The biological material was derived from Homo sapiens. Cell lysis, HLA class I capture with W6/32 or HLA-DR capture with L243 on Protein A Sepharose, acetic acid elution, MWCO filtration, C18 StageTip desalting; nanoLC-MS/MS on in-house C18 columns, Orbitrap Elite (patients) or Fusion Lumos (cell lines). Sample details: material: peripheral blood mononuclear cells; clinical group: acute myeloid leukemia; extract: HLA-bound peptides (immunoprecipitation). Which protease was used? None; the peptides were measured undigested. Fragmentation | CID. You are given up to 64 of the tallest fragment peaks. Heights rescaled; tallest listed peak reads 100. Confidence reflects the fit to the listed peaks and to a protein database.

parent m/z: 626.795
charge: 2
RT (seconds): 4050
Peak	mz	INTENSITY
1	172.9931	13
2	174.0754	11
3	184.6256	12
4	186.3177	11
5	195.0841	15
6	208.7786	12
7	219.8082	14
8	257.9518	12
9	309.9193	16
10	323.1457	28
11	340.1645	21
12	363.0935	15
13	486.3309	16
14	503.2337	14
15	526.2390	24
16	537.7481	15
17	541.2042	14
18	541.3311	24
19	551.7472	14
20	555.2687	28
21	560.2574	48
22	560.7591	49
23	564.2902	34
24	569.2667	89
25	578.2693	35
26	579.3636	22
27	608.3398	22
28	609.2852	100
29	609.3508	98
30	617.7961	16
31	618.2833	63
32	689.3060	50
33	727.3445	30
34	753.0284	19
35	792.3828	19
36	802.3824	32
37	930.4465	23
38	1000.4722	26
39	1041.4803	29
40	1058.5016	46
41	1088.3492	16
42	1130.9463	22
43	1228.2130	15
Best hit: GHQQLYWSHP
Reliability: very high, 99%
Alternative assignments: none found
PTMs: none; Formula: C58H77N17O15; Theoretical neutral mass: 1251.5785 Da; Bond coverage: 8 of 9; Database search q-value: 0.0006; Species: Homo sapiens; Neutral mass: 1251.575 Da; Order not shown by the fragments: G1-H2
Explained peaks: b(2) 195.0841, b(3) 323.1457, y(3) 340.1645, y(4) 526.2390, b(9)-18^2 560.2574, b(9)-17^2 560.7591, b(5) 564.2902, b(9)^2 569.2667, prec-18^2 617.7961, prec-17^2 618.2833, y(5) 689.3060, b(6) 727.3445, y(6) 802.3824, y(7) 930.4465, b(8) 1000.4722, y(8)-17 1041.4803, y(8) 1058.5016